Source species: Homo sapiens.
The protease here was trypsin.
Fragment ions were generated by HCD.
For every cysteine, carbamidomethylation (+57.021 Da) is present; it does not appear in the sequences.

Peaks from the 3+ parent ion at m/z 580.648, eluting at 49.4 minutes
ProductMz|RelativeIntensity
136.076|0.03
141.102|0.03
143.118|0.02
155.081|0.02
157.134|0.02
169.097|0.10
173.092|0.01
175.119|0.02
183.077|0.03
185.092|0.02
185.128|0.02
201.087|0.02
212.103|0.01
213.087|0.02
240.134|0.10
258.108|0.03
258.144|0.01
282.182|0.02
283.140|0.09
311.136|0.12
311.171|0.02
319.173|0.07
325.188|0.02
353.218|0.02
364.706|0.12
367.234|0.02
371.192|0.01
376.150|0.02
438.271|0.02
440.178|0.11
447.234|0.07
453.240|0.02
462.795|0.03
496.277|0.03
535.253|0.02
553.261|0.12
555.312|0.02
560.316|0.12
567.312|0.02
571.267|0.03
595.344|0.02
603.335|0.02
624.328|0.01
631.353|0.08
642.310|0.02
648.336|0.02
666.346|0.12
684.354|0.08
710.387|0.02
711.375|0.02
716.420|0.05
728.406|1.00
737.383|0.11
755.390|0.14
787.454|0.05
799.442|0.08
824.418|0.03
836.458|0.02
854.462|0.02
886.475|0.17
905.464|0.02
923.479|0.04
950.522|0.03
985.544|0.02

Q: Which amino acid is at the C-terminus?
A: Arginine, written R.

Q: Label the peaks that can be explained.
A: 728.406 [y7], 886.475 [y9], 755.390 [b8], 311.136 [b4-H2O], 553.261 [b6-H2O], 666.346 [b7-H2O], 364.706 [y7²⁺], 560.316 [y5], 737.383 [b8-H2O], 440.178 [b5-H2O], 240.134 [internal APA], 169.097 [internal AP], 684.354 [b7], 799.442 [y8], 631.353 [y6], 319.173 [y3], 447.234 [y4], 923.479 [b10-H2O], 141.102 [internal AP-CO], 183.077 [b2-H2O], 571.267 [b6], 258.108 [b3], 201.087 [b2], 854.462 [b9], 985.544 [y10], 353.218 [internal APAL], 185.128 [internal LA], 282.182 [internal PAL], 836.458 [b9-H2O], 157.134 [internal LA-CO], 711.375 [y7-NH3], 175.119 [y1], 371.192 [internal GAEL], 258.144 [internal AVS], 173.092 [a2]

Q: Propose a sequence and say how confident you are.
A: EAGAELLAVSAPALQGSR
Assignment confidence: 0.99
Next best: -

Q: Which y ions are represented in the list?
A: y1, y3, y4, y5, y6, y7, y8, y9 and y10.